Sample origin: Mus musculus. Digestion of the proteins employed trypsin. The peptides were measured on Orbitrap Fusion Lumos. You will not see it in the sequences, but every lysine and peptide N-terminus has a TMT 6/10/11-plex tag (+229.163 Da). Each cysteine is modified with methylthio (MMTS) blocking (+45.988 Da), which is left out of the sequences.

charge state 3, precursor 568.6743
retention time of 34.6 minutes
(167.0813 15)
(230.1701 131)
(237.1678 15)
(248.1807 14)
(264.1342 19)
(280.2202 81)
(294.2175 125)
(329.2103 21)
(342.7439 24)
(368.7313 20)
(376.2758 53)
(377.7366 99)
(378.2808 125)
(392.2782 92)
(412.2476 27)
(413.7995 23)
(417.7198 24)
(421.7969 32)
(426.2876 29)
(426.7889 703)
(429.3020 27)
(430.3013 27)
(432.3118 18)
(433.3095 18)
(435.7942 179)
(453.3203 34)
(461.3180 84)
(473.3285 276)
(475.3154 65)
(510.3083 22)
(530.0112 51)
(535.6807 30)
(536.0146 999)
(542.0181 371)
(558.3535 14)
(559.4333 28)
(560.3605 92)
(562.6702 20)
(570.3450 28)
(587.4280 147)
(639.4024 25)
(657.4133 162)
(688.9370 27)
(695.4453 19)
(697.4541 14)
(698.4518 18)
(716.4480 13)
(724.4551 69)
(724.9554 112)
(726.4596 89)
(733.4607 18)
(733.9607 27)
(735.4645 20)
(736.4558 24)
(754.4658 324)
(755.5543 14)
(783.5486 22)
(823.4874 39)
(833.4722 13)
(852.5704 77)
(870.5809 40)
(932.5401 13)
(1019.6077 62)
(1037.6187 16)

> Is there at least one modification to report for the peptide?
Yes. Modification list: phosphorylation on S4.

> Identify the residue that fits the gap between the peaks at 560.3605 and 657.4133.
Taking the difference yields 97.0528, in agreement with proline (P), residue mass 97.0528.

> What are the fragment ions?
376.28 -> y1 +K | 473.33 -> y2 +P | 237.17 -> y2²⁺ | 560.36 -> y3 +S | 657.41 -> y4 +P | 329.21 -> y4²⁺ | 754.47 -> y5 +P | 377.74 -> y5²⁺ | 587.43 -> b1 +K | 294.22 -> b1²⁺ | 342.74 -> b2²⁺ +P | 783.55 -> b3 +V | 392.28 -> b3²⁺ | 639.40 -> y4-H2O | 736.46 -> y5-H2O | 368.73 -> y5-H2O²⁺ | 823.49 -> y6-H3PO4 | 412.25 -> y6-H3PO4²⁺ | 1019.61 -> y8-H3PO4 | 510.31 -> y8-H3PO4²⁺ | 852.57 -> b4-H3PO4 | 932.54 -> b4-H2O | 426.79 -> b4-H3PO4²⁺ | 475.32 -> b5-H3PO4²⁺ | 559.43 -> a1 | 755.55 -> a3 | 536.01 -> parent-H3PO4³⁺ | 562.67 -> parent-H2O³⁺ | 230.17 -> intact tag

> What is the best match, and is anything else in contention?
1) KPVS[Phospho]PPSPK 99%

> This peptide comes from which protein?
FH1/FH2 domain-containing protein 1 (Fhod1, Q6P9Q4), residues 521 to 529.

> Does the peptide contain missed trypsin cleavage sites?
The peptide contains none.

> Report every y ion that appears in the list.
y1, y2, y3, y4 and y5.

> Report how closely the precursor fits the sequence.
+1.1 ppm, based on a calculated m/z of 568.6737.